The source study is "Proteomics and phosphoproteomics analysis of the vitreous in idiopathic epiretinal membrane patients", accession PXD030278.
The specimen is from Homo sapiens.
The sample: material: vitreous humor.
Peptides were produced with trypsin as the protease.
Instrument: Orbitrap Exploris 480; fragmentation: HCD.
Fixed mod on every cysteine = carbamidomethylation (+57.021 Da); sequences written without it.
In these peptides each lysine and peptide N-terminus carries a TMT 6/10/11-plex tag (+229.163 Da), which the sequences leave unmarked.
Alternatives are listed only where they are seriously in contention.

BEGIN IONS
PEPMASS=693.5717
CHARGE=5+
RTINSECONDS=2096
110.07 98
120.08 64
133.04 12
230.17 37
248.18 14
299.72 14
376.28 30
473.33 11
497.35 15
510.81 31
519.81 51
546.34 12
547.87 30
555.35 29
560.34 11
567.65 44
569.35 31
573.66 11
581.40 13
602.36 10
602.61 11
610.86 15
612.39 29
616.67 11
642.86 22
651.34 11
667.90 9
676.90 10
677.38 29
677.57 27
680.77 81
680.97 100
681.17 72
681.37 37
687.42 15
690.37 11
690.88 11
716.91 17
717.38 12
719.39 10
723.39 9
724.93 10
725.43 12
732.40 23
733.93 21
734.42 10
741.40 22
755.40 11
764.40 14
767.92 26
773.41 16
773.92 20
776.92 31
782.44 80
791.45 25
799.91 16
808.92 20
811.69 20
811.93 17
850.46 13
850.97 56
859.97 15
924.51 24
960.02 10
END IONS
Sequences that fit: no reliable match